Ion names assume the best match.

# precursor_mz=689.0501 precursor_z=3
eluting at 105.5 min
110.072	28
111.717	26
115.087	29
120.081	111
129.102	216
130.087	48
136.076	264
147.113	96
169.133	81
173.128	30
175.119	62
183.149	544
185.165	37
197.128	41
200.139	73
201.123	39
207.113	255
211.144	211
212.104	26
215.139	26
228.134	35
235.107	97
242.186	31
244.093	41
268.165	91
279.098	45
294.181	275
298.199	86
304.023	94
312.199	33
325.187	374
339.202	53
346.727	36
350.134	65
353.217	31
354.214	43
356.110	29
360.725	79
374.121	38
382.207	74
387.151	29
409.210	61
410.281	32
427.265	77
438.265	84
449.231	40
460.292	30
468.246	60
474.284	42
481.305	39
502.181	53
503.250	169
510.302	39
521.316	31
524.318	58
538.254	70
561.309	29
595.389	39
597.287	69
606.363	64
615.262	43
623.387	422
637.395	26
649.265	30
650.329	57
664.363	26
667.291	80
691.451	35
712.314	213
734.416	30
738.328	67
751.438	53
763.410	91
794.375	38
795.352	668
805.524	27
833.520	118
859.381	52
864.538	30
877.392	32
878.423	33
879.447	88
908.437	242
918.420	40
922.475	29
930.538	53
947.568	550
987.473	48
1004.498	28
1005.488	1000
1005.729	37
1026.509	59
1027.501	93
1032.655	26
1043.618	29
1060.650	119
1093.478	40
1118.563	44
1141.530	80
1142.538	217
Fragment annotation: 147.113 y1 +K; 294.181 y2 +F; 409.210 y3 +N(deam); 538.254 y4 +E; 667.291 y5 +E; 738.328 y6 +A; 795.352 y7 +G; 908.437 y8 +I; 1005.488 y9 +P; 503.250 y9²⁺; 1118.563 y10 +I; 242.186 b2 +LK; 427.265 b4 +AN; 524.318 b5 +P; 623.387 b6 +V; 312.199 b6²⁺; 360.725 b7²⁺ +P; 833.520 b8 +I; 947.568 b9 +N; 474.284 b9²⁺; 1060.650 b10 +I; 129.102 y1-H2O; 130.087 y1-NH3; 987.473 y9-H2O; 606.363 b6-NH3; 930.538 b9-NH3; 1043.618 b10-NH3; 595.389 a6; 805.524 a8; 1032.655 a10; 169.133 internal-PV-CO; 183.149 internal-PI-CO; 197.128 internal-PV; 200.139 internal-KA; 211.144 internal-PI; 212.104 internal-NP; 228.134 internal-IN; 268.165 internal-PIG; 325.187 internal-PIN; 339.202 internal-PIGA; 356.110 internal-EEN(deam)-H2O; 374.121 internal-EEN(deam); 382.207 internal-ANPV; 387.151 internal-GAEE; 468.246 internal-PIGAE; 597.287 internal-PIGAEE; 120.081 immonium F
Suggested sequence: LKANPVPINIPIGAEEN(deam)FK
Reliability: confident, 99%
Formula: C95H153N23O28
Theoretical neutral mass: 2064.1255 Da
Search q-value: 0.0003
Protein's organism: Helicobacter cinaedi
Neutral mass: 2064.128 Da
Order taken from the database: L1-K2, A3-N4

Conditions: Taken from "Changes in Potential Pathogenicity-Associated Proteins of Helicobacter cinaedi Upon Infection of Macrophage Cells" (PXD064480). The sample analysed here came from Helicobacter cinaedi CCUG 18818 = ATCC BAA-847. Sample conditions: strain: ATCC BAA-847. Enzymatic digestion was performed using trypsin. Spectra were acquired on Q Exactive HF.